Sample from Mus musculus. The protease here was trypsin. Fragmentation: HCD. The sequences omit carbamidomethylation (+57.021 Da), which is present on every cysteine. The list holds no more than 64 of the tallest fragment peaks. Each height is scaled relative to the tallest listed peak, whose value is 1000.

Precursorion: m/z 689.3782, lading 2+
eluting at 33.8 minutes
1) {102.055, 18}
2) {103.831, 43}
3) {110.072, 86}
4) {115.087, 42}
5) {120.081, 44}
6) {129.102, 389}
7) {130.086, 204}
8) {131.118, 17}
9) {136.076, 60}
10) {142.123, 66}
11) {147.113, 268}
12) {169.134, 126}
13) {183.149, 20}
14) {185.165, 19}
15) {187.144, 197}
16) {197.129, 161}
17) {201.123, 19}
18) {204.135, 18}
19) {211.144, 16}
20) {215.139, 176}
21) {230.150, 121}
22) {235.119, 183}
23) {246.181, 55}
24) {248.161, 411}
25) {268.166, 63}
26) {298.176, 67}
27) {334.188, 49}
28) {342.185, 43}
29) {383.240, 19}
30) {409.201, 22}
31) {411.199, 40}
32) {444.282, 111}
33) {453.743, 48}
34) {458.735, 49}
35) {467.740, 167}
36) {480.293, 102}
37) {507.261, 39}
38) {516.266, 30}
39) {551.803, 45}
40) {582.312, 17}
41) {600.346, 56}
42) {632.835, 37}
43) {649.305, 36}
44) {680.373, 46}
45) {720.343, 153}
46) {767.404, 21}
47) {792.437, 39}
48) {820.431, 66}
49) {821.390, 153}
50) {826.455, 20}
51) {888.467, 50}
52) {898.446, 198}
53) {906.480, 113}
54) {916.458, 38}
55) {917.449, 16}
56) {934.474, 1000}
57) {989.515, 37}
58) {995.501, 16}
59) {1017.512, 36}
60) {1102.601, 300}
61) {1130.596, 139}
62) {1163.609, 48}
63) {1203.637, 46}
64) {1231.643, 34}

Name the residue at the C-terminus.
K, lysine.

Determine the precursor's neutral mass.
1376.742 Da, the result of (m/z minus 1.00728) times 2.

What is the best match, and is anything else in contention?
ITASARGYNPVTK (prob. 99%)

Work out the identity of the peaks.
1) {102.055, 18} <unassigned>
2) {103.831, 43} <unassigned>
3) {110.072, 86} <unassigned>
4) {115.087, 42} <unassigned>
5) {120.081, 44} <unassigned>
6) {129.102, 389} <y1-H2O>
7) {130.086, 204} <y1-NH3>
8) {131.118, 17} <unassigned>
9) {136.076, 60} <Imm-Y>
10) {142.123, 66} <unassigned>
11) {147.113, 268} <y1>
12) {169.134, 126} <unassigned>
13) {183.149, 20} <unassigned>
14) {185.165, 19} <unassigned>
15) {187.144, 197} <a2>
16) {197.129, 161} <b2-H2O>
17) {201.123, 19} <internal-VT>
18) {204.135, 18} <unassigned>
19) {211.144, 16} <unassigned>
20) {215.139, 176} <b2>
21) {230.150, 121} <y2-H2O>
22) {235.119, 183} <unassigned>
23) {246.181, 55} <unassigned>
24) {248.161, 411} <y2>
25) {268.166, 63} <b3-H2O>
26) {298.176, 67} <internal-PVT>
27) {334.188, 49} <unassigned>
28) {342.185, 43} <unassigned>
29) {383.240, 19} <unassigned>
30) {409.201, 22} <unassigned>
31) {411.199, 40} <unassigned>
32) {444.282, 111} <y4>
33) {453.743, 48} <unassigned>
34) {458.735, 49} <b9-H2O(2+)>
35) {467.740, 167} <b9(2+)>
36) {480.293, 102} <unassigned>
37) {507.261, 39} <b10-H2O(2+)>
38) {516.266, 30} <b10(2+)>
39) {551.803, 45} <unassigned>
40) {582.312, 17} <y11(2+)>
41) {600.346, 56} <b6>
42) {632.835, 37} <y12(2+)>
43) {649.305, 36} <unassigned>
44) {680.373, 46} <precursor-H2O(2+)>
45) {720.343, 153} <unassigned>
46) {767.404, 21} <unassigned>
47) {792.437, 39} <a8>
48) {820.431, 66} <b8>
49) {821.390, 153} <unassigned>
50) {826.455, 20} <unassigned>
51) {888.467, 50} <unassigned>
52) {898.446, 198} <unassigned>
53) {906.480, 113} <a9>
54) {916.458, 38} <b9-H2O>
55) {917.449, 16} <b9-NH3>
56) {934.474, 1000} <b9>
57) {989.515, 37} <unassigned>
58) {995.501, 16} <unassigned>
59) {1017.512, 36} <unassigned>
60) {1102.601, 300} <a11>
61) {1130.596, 139} <b11>
62) {1163.609, 48} <y11>
63) {1203.637, 46} <unassigned>
64) {1231.643, 34} <b12>

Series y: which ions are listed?
y1, y2, y4, y11 and y12.

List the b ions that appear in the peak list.
b2, b6, b8, b9, b10, b11 and b12.